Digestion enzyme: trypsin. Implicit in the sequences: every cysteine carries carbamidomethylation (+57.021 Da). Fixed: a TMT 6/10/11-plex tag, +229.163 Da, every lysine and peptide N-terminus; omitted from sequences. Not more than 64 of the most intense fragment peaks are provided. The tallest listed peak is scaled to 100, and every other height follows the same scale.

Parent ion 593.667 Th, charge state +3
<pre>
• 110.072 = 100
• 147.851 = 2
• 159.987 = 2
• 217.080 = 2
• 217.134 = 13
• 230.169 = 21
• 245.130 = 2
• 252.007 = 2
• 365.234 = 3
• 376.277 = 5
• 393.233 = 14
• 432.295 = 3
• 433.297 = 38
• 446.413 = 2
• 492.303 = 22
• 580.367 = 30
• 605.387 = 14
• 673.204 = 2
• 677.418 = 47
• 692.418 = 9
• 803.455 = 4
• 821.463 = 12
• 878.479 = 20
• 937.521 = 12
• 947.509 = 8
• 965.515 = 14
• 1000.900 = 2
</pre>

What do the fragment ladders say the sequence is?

The 3+ precursor at m/z 593.667 corresponds to a neutral mass of 1777.979 Da.

From a start of water plus a proton (19.018), the y ions read from the C-terminal end:
y1 376.277: +357.259 = K(+229.16)
y2 433.297: +57.020 = G
y3 580.367: +147.070 = F
y4 677.418: +97.051 = P
How far from the last y ion to MH+? 1101.57 = a gap of unknown composition

Starting from a proton (1.007), the b series reads from the N-terminus:
b1 393.233: +392.226 = Y with the terminal +229.16
b2 492.303: +99.070 = V
b3 605.387: +113.084 = L/I
b4 692.418: +87.031 = S
b5 821.463: +129.045 = E
b6 878.479: +57.016 = G
b7 965.515: +87.036 = S

b 965.515 plus y 677.418 differs from the neutral mass plus two protons by 137.06 = H

Record: peptide YVISEGSHPFGK, matched; mass 1777.977 Da, calculated. Telling L from I takes more than these masses.

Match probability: 0.99
Fragment assignments:
imm(H): 110.072
y4: 677.418
y2: 433.297
y3: 580.367
b2: 492.303
intact tag: 230.169
b6: 878.479
b1: 393.233
b3: 605.387
b7: 965.515
int(PF-CO): 217.134
a7: 937.521
b5: 821.463
b4: 692.418
b7-H2O: 947.509
y1: 376.277
b5-H2O: 803.455
a1: 365.234
int(PF): 245.130